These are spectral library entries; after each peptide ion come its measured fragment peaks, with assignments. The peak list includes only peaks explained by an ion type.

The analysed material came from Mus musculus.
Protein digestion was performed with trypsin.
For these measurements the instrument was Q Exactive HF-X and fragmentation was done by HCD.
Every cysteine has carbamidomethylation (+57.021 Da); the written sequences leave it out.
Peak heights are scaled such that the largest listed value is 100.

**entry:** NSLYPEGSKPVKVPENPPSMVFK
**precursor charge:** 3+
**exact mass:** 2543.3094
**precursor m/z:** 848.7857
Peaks
'120.081','5' = imm F
'129.102','13' = y1-H2O
'130.086','3' = y1-NH3
'136.076','11' = imm Y
'147.113','8' = y1
'174.088','10' = a2
'184.072','3' = b2-H2O
'199.108','4' = PE-CO internal
'201.124','2' = SL internal
'202.082','34' = b2
'227.103','9' = PE internal
'273.156','2' = GSK internal
'276.170','2' = y2-H2O
'277.154','2' = y2-NH3
'284.124','2' = PEG internal
'287.171','23' = a3
'294.181','10' = y2
'297.156','23' = b3-H2O
'298.140','4' = b3-NH3
'315.166','100' = b3
'325.224','2' = KPV internal
'341.145','7' = PEN internal
'364.185','2' = SLY internal
'371.156','5' = PEGS internal
'393.250','3' = y3
'403.218','2' = y7²⁺
'424.293','3' = PVKV internal
'450.235','5' = a4
'460.221','3' = b4-H2O
'461.203','2' = b4-NH3
'478.229','15' = b4
'499.251','17' = PEGSK internal
'512.255','3' = PPSMV internal
'573.287','23' = y10²⁺
'622.820','4' = y11²⁺
'686.874','2' = y12²⁺
'700.382','5' = b13²⁺
'708.377','5' = y6
'744.058','12' = y20³⁺
'781.756','3' = y21³⁺
'784.932','4' = y14²⁺
'805.428','28' = y7
'810.765','2' = y22³⁺
'843.105','4' = p-NH3³⁺
'919.471','11' = y8
'921.003','9' = y17²⁺
'985.526','4' = y18²⁺
'1025.045','5' = y19-H2O²⁺
'1025.546','7' = y19-NH3²⁺
'1034.052','98' = y19²⁺
'1048.510','3' = y9
'1115.587','23' = y20²⁺
'1126.078','2' = b21²⁺
'1145.567','42' = y10
'1244.638','5' = y11
'1300.691','2' = b12
'1372.723','2' = y12
'1381.748','2' = b13-H2O
'1399.759','5' = b13
'1568.853','6' = y14
Est. probability: 90%